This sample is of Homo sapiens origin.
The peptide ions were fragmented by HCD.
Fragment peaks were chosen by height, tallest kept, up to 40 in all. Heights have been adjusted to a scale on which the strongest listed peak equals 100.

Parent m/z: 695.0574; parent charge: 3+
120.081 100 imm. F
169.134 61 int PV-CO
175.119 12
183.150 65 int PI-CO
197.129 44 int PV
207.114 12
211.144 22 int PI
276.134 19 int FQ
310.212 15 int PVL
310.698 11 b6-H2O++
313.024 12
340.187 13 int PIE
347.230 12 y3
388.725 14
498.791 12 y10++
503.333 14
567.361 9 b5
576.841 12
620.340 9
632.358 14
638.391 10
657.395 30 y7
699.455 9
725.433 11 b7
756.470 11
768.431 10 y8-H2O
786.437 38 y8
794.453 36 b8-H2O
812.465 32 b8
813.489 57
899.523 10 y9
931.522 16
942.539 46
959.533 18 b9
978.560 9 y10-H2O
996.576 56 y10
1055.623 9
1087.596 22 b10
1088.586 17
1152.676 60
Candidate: RPVLTASSFQPIEGGPVSLK
ID confidence: 99%
Mass error: +1.5 ppm
Backbone bonds with an ion: 9 of 19
Protein's organism: Homo sapiens
Neutral mass: 2082.150 Da
Residues whose order the peaks leave open: R1-T5, A6-S7, G14-V17, S18-K20